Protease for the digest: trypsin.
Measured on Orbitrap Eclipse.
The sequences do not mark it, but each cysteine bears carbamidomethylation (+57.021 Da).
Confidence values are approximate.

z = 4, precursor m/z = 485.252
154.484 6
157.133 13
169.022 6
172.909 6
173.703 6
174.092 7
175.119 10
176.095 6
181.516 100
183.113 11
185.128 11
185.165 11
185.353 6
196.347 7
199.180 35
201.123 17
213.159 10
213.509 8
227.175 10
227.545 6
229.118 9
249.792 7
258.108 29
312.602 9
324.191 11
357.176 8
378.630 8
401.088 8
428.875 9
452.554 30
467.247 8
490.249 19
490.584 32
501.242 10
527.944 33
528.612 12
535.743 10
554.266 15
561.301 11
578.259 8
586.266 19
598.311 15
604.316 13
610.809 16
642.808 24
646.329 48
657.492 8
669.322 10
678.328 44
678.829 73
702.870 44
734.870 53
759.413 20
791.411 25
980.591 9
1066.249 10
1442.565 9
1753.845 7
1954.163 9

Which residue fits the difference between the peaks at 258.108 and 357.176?
The two peaks differ by 99.068; this matches valine (V), residue mass 99.068.

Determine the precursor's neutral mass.
From (m/z − 1.00728) × 4 we get 1936.979 Da.

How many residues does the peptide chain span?
Residues: 17.

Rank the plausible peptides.
GAEVLIALTHM(+15.99)REPNDR
Posterior probability: 99%
Runners-up: n/a

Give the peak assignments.
  175.12 y(1)
  258.11 b(3)
  357.18 b(4)
  428.88 y(10)+++
  452.55 y(11)+++
  490.25 y(12)+++
  490.58 y(12)+++ M+1
  501.24 y(4)
  527.94 y(13)+++
  535.74 y(8)++
  554.27 y(9)-CH4SO++
  586.27 y(9)++
  610.81 y(10)-CH4SO++
  642.81 y(10)++
  646.33 y(11)-CH4SO++
  669.32 y(11)-H2O++
  678.33 y(11)++
  702.87 y(12)-CH4SO++
  734.87 y(12)++
  759.41 y(13)-CH4SO++
  791.41 y(13)++

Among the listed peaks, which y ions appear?
y1, y4, y8, y9, y10, y11, y12 and y13.

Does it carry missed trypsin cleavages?
Total missed: 1 (after R12).